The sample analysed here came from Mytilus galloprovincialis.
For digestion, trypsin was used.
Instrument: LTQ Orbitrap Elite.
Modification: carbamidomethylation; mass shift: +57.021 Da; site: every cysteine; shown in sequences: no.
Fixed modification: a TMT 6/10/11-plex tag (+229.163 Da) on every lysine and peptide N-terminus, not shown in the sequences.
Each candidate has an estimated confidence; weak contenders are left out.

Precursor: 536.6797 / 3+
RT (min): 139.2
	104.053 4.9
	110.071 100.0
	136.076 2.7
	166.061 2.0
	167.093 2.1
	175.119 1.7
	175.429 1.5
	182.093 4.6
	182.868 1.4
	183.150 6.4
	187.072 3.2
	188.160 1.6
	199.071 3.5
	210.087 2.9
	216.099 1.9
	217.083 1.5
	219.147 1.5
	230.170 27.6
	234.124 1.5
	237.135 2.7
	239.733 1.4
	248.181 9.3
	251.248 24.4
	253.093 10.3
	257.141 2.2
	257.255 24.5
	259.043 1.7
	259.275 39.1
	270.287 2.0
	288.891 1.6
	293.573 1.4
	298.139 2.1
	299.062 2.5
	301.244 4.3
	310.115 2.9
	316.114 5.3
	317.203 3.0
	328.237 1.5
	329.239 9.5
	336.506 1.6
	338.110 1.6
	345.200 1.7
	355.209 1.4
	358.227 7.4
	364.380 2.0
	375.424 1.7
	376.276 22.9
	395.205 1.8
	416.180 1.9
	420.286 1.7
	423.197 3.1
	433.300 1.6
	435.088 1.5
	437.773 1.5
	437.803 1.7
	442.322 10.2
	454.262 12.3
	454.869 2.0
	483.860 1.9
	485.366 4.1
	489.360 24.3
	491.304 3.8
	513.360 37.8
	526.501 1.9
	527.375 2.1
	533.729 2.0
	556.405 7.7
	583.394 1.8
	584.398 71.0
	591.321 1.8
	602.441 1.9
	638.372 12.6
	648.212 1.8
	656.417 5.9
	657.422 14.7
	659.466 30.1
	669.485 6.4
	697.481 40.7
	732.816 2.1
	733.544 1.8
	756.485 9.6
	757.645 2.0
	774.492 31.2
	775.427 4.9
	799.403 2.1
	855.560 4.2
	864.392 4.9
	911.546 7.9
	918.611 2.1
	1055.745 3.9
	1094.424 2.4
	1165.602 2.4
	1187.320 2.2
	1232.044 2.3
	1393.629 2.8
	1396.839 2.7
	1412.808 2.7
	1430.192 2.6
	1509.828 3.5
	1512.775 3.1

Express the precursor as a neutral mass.
Using (m/z − 1.00728) × 3, the mass is 1607.017 Da.

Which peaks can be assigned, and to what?
110.071 H immonium, 584.398 b4, 697.481 b5, 513.360 b3, 774.492 y5, 659.466 y4, 230.170 whole tag, 489.360 y2, 376.276 y1, 253.093 HD internal, 442.322 b2, 756.485 y5-H2O, 329.239 b1, 911.546 y6, 556.405 a4, 669.485 a5, 301.244 a1, 485.366 a3, 423.197 LHDG internal, 310.115 HDG internal, 602.441 y3

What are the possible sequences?
VLAALHDGILK (99%)

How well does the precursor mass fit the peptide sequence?
Theoretical m/z 536.6798; mass error -0.2 ppm.